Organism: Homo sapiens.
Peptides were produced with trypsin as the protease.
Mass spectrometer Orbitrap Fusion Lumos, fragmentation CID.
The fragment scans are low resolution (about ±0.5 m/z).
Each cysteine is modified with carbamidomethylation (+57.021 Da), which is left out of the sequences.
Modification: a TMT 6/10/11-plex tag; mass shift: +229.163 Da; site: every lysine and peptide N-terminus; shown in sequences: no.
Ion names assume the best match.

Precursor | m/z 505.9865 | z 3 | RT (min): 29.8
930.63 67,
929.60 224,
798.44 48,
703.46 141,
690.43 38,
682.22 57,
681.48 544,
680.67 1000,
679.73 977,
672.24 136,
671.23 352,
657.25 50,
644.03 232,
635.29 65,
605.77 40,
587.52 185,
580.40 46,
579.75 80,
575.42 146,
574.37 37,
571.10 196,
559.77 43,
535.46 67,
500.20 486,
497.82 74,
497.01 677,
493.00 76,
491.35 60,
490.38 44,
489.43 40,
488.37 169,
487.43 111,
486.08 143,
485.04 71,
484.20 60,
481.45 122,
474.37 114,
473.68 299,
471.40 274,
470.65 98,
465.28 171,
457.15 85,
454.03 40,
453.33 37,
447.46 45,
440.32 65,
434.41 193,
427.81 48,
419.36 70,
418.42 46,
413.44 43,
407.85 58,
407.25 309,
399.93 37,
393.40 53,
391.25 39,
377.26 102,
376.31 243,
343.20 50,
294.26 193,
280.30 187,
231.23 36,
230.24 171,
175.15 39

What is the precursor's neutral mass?
A neutral mass of 1514.938 Da follows from (m/z − 1.00728) × 3.

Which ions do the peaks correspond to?
376.31 y1 +K, 575.42 y3 +AQ, 703.46 y4 +Q, 929.60 y6 +PE, 465.28 y6^2+, 587.52 b1 +K, 294.26 b1^2+, 407.25 b3^2+ +PE, 471.40 b4^2+ +Q, 571.10 b6^2+ +AQ, 487.43 y2-NH3, 500.20 precursor-H2O^3+, 930.63 y6 iso1

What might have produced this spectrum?
#1 KPEQAQK | 98%

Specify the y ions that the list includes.
y1, y3, y4 and y6.

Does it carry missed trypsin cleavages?
No, none.

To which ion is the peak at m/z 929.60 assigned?
The identity of the m/z 929.60 peak is y6: the last 6 residues (PEQAQK), charge 1+.